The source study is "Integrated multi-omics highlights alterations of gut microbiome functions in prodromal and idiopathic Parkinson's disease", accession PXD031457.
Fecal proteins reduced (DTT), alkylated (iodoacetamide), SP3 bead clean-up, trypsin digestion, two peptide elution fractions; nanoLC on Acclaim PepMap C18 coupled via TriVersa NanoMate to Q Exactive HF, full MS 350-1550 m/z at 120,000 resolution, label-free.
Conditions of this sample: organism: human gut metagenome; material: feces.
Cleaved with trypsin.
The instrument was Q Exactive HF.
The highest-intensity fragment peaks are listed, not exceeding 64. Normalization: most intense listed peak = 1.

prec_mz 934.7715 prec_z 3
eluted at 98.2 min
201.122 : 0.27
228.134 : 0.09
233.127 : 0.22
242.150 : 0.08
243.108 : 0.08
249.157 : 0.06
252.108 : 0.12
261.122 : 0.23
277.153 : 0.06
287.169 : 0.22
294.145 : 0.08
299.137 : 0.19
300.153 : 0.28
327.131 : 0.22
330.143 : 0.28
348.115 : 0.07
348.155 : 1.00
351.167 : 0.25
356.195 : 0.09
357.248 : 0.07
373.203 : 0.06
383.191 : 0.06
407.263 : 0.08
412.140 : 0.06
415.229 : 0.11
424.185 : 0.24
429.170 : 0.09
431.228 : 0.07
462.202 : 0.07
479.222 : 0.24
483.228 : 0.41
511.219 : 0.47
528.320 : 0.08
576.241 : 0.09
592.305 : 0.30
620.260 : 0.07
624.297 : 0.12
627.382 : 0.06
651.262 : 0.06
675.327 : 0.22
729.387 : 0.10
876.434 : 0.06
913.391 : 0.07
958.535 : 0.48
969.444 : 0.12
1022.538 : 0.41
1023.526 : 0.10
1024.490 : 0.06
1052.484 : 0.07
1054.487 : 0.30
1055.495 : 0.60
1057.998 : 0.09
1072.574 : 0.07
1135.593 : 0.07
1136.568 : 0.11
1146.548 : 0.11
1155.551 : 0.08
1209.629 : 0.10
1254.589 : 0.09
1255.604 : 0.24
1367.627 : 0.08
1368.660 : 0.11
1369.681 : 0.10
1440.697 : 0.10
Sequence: SPYYINQADFVAC(cam)HNPAYVIQGM(ox)K
Estimated confidence: fairly high, 90%
Molecular formula: C126H184N32O37S2
Monoisotopic mass: 2801.2942 Da
Precursor error: -0.5 ppm
Backbone bonds with an ion: 11 of 23
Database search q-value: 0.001
Peak annotations:
201.122 : 0.27 (unknown)
228.134 : 0.09 (unknown)
233.127 : 0.22 (unknown)
242.150 : 0.08 (unknown)
243.108 : 0.08 (unknown)
249.157 : 0.06 (unknown)
252.108 : 0.12 (unknown)
261.122 : 0.23 (unknown)
277.153 : 0.06 (unknown)
287.169 : 0.22 (y3-CH4SO)
294.145 : 0.08 (y2)
299.137 : 0.19 (unknown)
300.153 : 0.28 (unknown)
327.131 : 0.22 (unknown)
330.143 : 0.28 (b3-H2O)
348.115 : 0.07 (unknown)
348.155 : 1.00 (b3)
351.167 : 0.25 (y3)
356.195 : 0.09 (int. INQ)
357.248 : 0.07 (unknown)
373.203 : 0.06 (unknown)
383.191 : 0.06 (unknown)
407.263 : 0.08 (unknown)
412.140 : 0.06 (int. C(cam)HN)
415.229 : 0.11 (y4-CH4SO)
424.185 : 0.24 (int. PYY)
429.170 : 0.09 (int. NQAD)
431.228 : 0.07 (int. PAYV)
462.202 : 0.07 (y4-NH3)
479.222 : 0.24 (y4)
483.228 : 0.41 (a4)
511.219 : 0.47 (b4)
528.320 : 0.08 (y5-CH4SO)
576.241 : 0.09 (unknown)
592.305 : 0.30 (y5)
620.260 : 0.07 (unknown)
624.297 : 0.12 (b5)
627.382 : 0.06 (y6-CH4SO)
651.262 : 0.06 (unknown)
675.327 : 0.22 (unknown)
729.387 : 0.10 (unknown)
876.434 : 0.06 (unknown)
913.391 : 0.07 (unknown)
958.535 : 0.48 (y9-CH4SO)
969.444 : 0.12 (unknown)
1022.538 : 0.41 (y9)
1023.526 : 0.10 (y9 iso1)
1024.490 : 0.06 (y18-NH3^2+)
1052.484 : 0.07 (b9)
1054.487 : 0.30 (unknown)
1055.495 : 0.60 (unknown)
1057.998 : 0.09 (unknown)
1072.574 : 0.07 (y10-CH4SO)
1135.593 : 0.07 (unknown)
1136.568 : 0.11 (y10)
1146.548 : 0.11 (y20^2+)
1155.551 : 0.08 (unknown)
1209.629 : 0.10 (y11-CH4SO)
1254.589 : 0.09 (unknown)
1255.604 : 0.24 (unknown)
1367.627 : 0.08 (unknown)
1368.660 : 0.11 (unknown)
1369.681 : 0.10 (b12)
1440.697 : 0.10 (y13-CH4SO)